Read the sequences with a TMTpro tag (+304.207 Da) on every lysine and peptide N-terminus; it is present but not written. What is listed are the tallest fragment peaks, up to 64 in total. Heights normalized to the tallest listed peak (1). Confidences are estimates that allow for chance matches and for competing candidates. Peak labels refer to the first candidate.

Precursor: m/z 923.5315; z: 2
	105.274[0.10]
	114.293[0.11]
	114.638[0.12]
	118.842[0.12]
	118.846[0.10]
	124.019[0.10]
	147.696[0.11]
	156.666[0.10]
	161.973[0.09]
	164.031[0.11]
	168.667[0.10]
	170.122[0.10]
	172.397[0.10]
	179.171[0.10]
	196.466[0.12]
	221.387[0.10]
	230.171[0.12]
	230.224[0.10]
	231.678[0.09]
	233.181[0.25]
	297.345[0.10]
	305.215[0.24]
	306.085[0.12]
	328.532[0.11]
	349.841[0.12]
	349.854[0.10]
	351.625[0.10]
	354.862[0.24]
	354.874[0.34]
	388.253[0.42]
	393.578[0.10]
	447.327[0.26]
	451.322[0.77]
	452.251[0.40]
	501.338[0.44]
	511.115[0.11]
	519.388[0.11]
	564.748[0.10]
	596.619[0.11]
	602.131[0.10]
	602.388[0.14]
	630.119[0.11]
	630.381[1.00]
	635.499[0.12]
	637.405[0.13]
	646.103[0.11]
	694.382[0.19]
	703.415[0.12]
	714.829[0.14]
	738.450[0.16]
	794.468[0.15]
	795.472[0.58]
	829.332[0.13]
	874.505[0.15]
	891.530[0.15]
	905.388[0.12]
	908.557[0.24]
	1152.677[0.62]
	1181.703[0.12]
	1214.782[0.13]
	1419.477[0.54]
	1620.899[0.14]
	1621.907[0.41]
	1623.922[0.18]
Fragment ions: 451.322 is y1, 637.405 is y2, 738.450 is y3, 795.472 is y4, 908.557 is y5, 1152.677 is y7, 452.251 is b1, 694.382 is b3, 891.530 is y5-NH3, 501.338 is b2-CH4SO, 630.381 is b3-CH4SO, 874.505 is b5-CH4SO, 305.215 is intact tag
Assignment: M(+15.99)IEPFLGTWK
Reliability: 0.99
Chemical formula: C75[13C]14H138N14[15N]4O21S; Calculated mass: 1845.0356 Da; Mass error: +7.0 ppm; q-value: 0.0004; Measured neutral mass: 1845.048 Da

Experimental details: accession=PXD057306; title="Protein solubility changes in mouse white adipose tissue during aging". Organism(s): Mus musculus. Conditions of this sample: run type: fraction series; material: white adipose tissue; fraction: basic pH reverse phase fraction 12. The proteins had been digested by trypsin. Instrument: Q Exactive HF, HCD.